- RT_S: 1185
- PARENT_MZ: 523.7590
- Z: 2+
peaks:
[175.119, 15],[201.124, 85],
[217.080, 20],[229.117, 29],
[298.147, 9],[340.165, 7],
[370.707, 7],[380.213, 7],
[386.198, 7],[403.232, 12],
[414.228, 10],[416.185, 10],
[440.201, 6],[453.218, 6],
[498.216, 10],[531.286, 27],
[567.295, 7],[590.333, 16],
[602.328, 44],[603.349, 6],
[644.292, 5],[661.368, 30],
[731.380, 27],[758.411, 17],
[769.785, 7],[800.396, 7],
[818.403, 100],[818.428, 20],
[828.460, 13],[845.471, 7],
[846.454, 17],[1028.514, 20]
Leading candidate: DLSEAQVER
Estimated confidence: 0.99
Mods: none
Explained intensity: 60%
Cleavages seen: 6 of 8
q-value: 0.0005
Species: Escherichia coli
Order taken from the database: D1-L2, V7-E8
Annotated peaks:
175.119	y1 +R
403.232	y3 +VE
531.286	y4 +Q
602.328	y5 +A
731.380	y6 +E
818.403	y7 +S
229.117	b2 +DL
644.292	b6
386.198	y3-NH3
800.396	y7-H2O
498.216	b5-H2O
201.124	a2

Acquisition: enzyme=trypsin. The peptides were measured on TripleTOF 5600.